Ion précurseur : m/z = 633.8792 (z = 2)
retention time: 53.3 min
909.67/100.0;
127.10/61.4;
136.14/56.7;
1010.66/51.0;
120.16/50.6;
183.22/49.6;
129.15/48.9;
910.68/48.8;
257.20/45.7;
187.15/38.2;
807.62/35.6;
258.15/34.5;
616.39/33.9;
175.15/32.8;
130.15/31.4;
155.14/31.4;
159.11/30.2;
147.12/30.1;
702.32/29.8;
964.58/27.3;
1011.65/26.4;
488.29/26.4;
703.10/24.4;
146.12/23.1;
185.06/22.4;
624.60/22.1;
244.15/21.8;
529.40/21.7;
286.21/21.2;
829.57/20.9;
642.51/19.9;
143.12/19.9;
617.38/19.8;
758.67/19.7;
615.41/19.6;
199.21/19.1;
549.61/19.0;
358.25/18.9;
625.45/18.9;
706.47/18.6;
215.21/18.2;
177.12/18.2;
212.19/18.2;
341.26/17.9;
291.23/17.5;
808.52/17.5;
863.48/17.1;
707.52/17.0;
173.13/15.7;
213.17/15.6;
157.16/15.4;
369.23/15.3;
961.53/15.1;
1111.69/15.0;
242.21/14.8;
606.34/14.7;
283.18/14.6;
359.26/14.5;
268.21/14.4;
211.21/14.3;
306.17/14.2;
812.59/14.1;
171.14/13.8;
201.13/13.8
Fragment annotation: [(129.15, "b1"), (157.16, "y1-H2O"), (175.15, "y1"), (257.20, "b2"), (341.26, "y3-H2O or b3-NH3"), (358.25, "b3"), (359.26, "y3"), (529.40, "y5"), (642.51, "y6"), (812.59, "y8"), (909.67, "y9"), (910.68, "y9 M+1"), (961.53, "b10-H2O"), (1010.66, "y10"), (1011.65, "y10 M+1")]
Top candidate: (cam)-AQTPAVLGLALR [fairly confident, 85%]
Modified residues: carbamidomethylation on the N-terminus
Chemical formula: C56H99N17O16
Precursor error: -1.4 ppm
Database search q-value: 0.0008

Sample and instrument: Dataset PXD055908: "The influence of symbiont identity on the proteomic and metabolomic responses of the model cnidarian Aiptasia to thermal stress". Species sampled: Exaiptasia diaphana. Sample details: material: host tissue fraction (symbionts removed). Proteins were digested with trypsin. Instrument used: Orbitrap Fusion Lumos. Fragmentation used: HCD. Fragment m/z values are accurate only to about 0.5.